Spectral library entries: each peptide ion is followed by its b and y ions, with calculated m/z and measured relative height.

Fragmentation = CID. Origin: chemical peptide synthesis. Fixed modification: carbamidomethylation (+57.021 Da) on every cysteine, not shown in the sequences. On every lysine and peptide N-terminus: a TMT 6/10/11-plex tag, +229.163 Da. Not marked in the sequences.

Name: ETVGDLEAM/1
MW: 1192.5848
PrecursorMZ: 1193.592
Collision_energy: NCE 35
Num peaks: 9
359.213 4 b1
460.260 8 b2
559.329 11 b3
616.350 6 b4
731.377 100 b5
835.387 2 y8
844.461 29 b6
973.504 84 b7
1044.541 61 b8

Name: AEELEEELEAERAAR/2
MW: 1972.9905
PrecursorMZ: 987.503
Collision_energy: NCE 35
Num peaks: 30
301.207 10 b1
317.193 20 y3
430.250 45 b2
473.294 25 y4
559.292 80 b3
587.297 10 y10++
672.377 50 b4
673.374 75 y6
708.360 25 y12++
772.881 30 y13++
801.419 100 b5
802.417 30 y7
829.410 30 b12++
837.402 10 y14++
864.928 15 b13++
900.447 95 b14++
915.501 50 y8
930.462 95 b6
1044.543 40 y9
1059.504 95 b7
1172.588 45 b8
1173.586 65 y10
1301.631 95 b9
1302.628 55 y11
1372.668 20 b10
1415.713 25 y12
1501.711 45 b11
1544.755 10 y13
1657.812 15 b12
1799.886 35 b14

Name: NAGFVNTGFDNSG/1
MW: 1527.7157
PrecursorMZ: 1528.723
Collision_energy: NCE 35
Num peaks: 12
472.272 7 b3
619.340 28 b4
718.409 32 b5
832.451 32 b6
933.499 18 b7
990.521 14 b8
1114.480 1 y11
1137.589 21 b9
1185.517 3 y12
1252.616 100 b10
1366.659 19 b11
1453.691 18 b12

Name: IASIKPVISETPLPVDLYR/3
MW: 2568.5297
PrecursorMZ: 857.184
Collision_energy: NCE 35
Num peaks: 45
338.182 2 y2
343.254 16 b1
414.291 10 b2
451.266 48 y3
486.336 52 b5++
486.779 23 y8++
501.323 12 b3
534.863 8 b6++
566.293 4 y4
584.397 56 b7++
614.407 9 b4
640.939 50 b8++
665.362 2 y5
684.455 21 b9++
701.882 2 y12++
748.976 71 b10++
751.417 2 y13++
762.414 28 y6
799.500 100 b11++
875.499 3 y7
904.568 60 b13++
953.095 2 b14++
971.665 12 b5
972.551 68 y8
978.572 16 y15++
1002.629 4 b15++
1035.114 5 y16++
1060.143 59 b16++
1068.718 2 b6
1073.599 29 y9
1078.630 18 y17++
1114.149 50 y18++
1116.685 10 b17++
1167.786 3 b7
1198.216 11 b18++
1202.642 9 y10
1280.871 4 b8
1289.674 36 y11
1367.903 1 b9
1402.758 16 y12
1496.945 2 b10
1501.826 2 y13
1597.993 7 b11
1598.879 28 y14
1808.130 4 b13

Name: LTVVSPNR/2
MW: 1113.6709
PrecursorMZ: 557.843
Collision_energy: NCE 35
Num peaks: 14
175.119 19 y1
237.127 1 y4++
343.254 56 b1
386.215 14 y3
444.302 27 b2
473.247 23 y4
543.370 47 b3
572.315 29 y5
642.439 64 b4
671.383 25 y6
729.471 93 b5
772.431 100 y7
826.524 2 b6
940.567 32 b7

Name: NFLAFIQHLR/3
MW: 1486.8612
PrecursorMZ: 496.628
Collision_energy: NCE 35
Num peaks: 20
175.119 7 y1
213.135 4 y3++
277.164 3 y4++
288.203 15 y2
333.706 18 y5++
344.213 9 b1
407.240 28 y6++
425.262 53 y3
442.759 15 y7++
553.320 100 y4
600.840 18 b8++
604.366 29 b3
657.382 15 b9++
666.405 48 y5
675.403 94 b4
813.473 22 y6
822.471 58 b5
884.510 13 y7
935.555 8 b6
1063.614 5 b7

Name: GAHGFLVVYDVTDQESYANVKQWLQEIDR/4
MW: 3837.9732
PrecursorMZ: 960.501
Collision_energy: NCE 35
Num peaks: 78
276.658 2 b4++
330.669 1 y5++
350.192 13 b5++
358.229 2 b2
403.230 4 y3
406.734 45 b6++
456.269 55 b7++
482.275 1 y9+++
495.288 2 b3
505.803 60 b8++
515.298 2 y10+++
532.273 5 y4
544.280 1 y8++
552.309 5 b4
553.312 4 y11+++
576.991 2 y12+++
587.335 23 b9++
631.346 2 y13+++
644.848 95 b10++
660.331 13 y5
694.382 46 b11++
699.378 9 b5
703.371 2 y15+++
722.909 28 y9++
744.906 18 b12++
746.057 16 y16+++
772.443 9 y10++
773.415 15 y6
784.399 2 y17+++
802.420 36 b13++
812.462 7 b6
818.082 9 y18+++
829.465 20 y11++
851.104 7 y19+++
864.983 40 y12++
866.449 30 b14++
889.447 7 y20+++
911.530 22 b7
918.150 24 b21+++
930.970 63 b15++
943.801 64 y21+++
946.515 30 y13++
974.486 16 b16++
976.824 4 y22+++
990.031 49 y14++
1009.847 8 y23+++
1010.598 11 b8
1022.862 11 b23+++
1047.542 24 y24+++
1054.552 39 y15++
1056.018 26 b17++
1060.557 18 b24+++
1087.553 7 y8
1091.536 27 b18++
1096.564 2 y25+++
1103.243 10 b25+++
1115.572 4 y26+++
1118.582 40 y16++
1146.257 17 b26+++
1148.558 9 b19++
1161.258 3 y27+++
1173.662 8 b9
1176.095 76 y17++
1184.937 30 y28+++
1198.092 26 b20++
1222.294 12 b28+++
1226.619 100 y18++
1276.153 15 y19++
1288.689 2 b10
1333.667 57 y20++
1376.721 4 b21++
1387.757 4 b11
1415.198 87 y21++
1440.750 2 b22++
1464.732 40 y22++
1570.809 2 y24++
1590.332 2 b24++
1603.832 2 b13

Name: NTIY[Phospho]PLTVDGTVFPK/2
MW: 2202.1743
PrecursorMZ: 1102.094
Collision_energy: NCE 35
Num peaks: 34
344.213 6 b1
376.276 36 y1
445.261 11 b2
473.328 100 y2
546.319 3 y8++
558.345 22 b3
596.842 2 y9++
620.397 49 y3
653.384 4 y10++
701.911 4 y11++
719.465 11 y4
801.375 39 b4
820.513 7 y5
823.426 5 y12++
877.534 87 y6
879.968 34 y13++
898.427 5 b5
930.492 5 y14++
992.561 21 y7
1011.511 12 b6
1091.630 7 y8
1112.559 2 b7
1192.677 9 y9
1211.627 6 b8
1305.762 3 y10
1326.654 35 b9
1383.676 4 b10
1402.814 24 y11
1484.724 1 b11
1583.792 3 b12
1645.844 4 y12
1730.860 7 b13
1758.928 2 y13
1859.976 3 y14

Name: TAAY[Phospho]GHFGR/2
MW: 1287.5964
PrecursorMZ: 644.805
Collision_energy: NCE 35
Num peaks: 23
232.140 27 y2
258.638 4 y4++
287.148 18 y5++
331.218 61 b1
379.209 58 y3
402.255 73 b2
408.663 5 y6++
444.182 17 y7++
455.705 66 b6++
473.292 54 b3
479.700 7 y8++
516.268 48 y4
529.239 44 b7++
557.750 77 b8++
573.289 69 y5
716.322 30 b4
773.343 30 b5
816.319 49 y6
887.356 82 y7
910.402 63 b6
958.393 100 y8
1057.471 43 b7
1114.492 67 b8

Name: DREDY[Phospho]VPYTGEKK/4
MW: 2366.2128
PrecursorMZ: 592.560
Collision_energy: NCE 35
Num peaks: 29
251.153 4 b2++
315.674 6 b3++
345.197 5 b1
367.270 9 y2++
373.188 59 b4++
376.276 5 y1
427.592 11 y7+++
431.792 3 y3++
460.302 21 y4++
494.702 57 b5++
501.298 2 b2
510.826 39 y5++
544.237 76 b6++
579.967 1 y10+++
640.884 100 y7++
664.655 2 b12+++
674.295 3 b8++
675.015 12 y12+++
690.419 16 y8++
724.818 2 b9++
733.534 2 y2
745.368 2 b4
811.933 26 y9++
817.850 3 b11++
869.447 5 y10++
919.598 1 y4
988.397 3 b5
1020.645 1 y5
1087.466 6 b6

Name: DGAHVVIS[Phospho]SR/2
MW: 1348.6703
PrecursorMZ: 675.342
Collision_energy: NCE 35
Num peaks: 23
262.151 100 y2
345.197 95 b1
355.195 5 b5++
402.219 2 b2
429.149 20 y3
439.218 8 y7++
473.256 28 b3
474.737 6 y8++
503.247 4 y9++
542.233 29 y4
544.771 8 b8++
588.287 9 b9++
610.315 48 b4
641.302 39 y5
709.383 51 b5
740.370 17 y6
808.451 64 b6
877.429 20 y7
921.536 54 b7
948.466 6 y8
1005.488 86 y9
1088.534 2 b8
1175.566 9 b9

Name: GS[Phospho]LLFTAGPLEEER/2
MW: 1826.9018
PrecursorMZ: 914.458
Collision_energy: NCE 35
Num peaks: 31
287.192 11 b1
304.162 16 y2
415.206 4 y7++
433.204 16 y3
454.190 9 b2
501.249 3 y9++
562.247 10 y4
567.274 8 b3
574.783 3 y10++
631.325 2 y11++
675.331 12 y5
680.358 46 b4
687.867 24 y12++
771.366 14 y13++
772.384 95 y6
827.427 63 b5
829.405 100 y7
900.442 41 y8
928.474 8 b6
999.511 18 b7
1001.490 91 y9
1056.533 16 b8
1148.558 95 y10
1153.586 6 b9
1261.642 42 y11
1266.670 4 b10
1374.726 56 y12
1395.712 11 b11
1524.755 12 b12
1541.725 2 y13
1653.797 14 b13